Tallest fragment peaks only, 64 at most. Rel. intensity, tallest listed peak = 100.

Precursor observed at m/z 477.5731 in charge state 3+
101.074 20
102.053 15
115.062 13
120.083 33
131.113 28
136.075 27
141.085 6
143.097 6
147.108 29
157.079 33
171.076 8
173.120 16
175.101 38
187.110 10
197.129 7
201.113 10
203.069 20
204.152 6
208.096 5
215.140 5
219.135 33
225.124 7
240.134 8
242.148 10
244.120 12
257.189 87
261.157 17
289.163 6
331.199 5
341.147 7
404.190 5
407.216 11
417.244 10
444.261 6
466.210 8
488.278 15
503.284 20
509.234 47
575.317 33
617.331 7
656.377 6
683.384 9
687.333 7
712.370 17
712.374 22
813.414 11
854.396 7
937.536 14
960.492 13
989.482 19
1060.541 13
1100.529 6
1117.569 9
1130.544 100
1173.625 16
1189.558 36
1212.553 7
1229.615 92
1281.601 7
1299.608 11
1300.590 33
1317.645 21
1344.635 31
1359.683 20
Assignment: LQGGDFTHGTGVGGK
Estimated probability: 99%
Modified residues: none | Calculated monoisotopic mass: 1429.6950 Da | Share of listed intensity explained: 21% | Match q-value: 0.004 | Neutral mass: 1429.697 Da | Peptide ends: one end was not made by the enzyme
Matched peaks:
120.083 → immonium F
187.110 → y2-NH3
225.124 → b2-NH3
242.148 → b2
261.157 → y3
407.216 → y9++
417.244 → y5
575.317 → y7
712.374 → y8
813.414 → y9
960.492 → y10
1189.558 → y13
1299.608 → y14-H2O
1300.590 → y14-NH3

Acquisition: Proteolytic enzyme: trypsin.